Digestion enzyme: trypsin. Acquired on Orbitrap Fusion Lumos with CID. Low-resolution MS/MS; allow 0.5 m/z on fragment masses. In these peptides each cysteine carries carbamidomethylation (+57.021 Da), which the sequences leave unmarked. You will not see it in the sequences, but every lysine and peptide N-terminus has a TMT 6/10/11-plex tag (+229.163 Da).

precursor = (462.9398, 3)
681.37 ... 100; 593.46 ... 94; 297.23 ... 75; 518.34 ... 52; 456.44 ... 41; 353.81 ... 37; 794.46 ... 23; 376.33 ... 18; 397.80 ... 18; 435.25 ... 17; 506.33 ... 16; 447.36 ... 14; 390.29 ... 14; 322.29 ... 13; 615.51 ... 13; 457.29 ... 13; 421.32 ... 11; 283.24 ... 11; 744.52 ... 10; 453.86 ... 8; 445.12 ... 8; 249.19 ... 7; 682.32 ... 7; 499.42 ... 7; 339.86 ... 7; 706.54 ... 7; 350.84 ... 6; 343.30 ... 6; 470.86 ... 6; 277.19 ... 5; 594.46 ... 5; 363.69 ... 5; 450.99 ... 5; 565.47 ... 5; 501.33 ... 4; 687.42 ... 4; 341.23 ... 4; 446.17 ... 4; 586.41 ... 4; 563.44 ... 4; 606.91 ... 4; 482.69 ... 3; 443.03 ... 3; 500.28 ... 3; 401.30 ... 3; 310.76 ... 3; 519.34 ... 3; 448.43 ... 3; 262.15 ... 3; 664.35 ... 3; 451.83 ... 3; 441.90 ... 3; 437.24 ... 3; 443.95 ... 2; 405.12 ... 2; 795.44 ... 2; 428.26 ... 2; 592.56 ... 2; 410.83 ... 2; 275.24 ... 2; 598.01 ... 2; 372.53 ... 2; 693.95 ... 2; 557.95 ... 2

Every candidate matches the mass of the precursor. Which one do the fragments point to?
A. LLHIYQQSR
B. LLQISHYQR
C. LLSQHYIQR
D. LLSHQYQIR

LLHIYQQSR, listed as A.

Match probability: 99%
Marked peaks: 262.15 is y2; 390.29 is y3; 518.34 is y4; 681.37 is y5; 341.23 is y5^2; 794.46 is y6; 397.80 is y6^2; 343.30 is b1; 456.44 is b2; 593.46 is b3; 297.23 is b3^2; 706.54 is b4; 353.81 is b4^2; 435.25 is b5^2; 606.91 is b8^2; 565.47 is a3; 457.29 is b2 isotope; 519.34 is y4 isotope; 594.46 is b3 isotope; 682.32 is y5 isotope; 795.44 is y6 isotope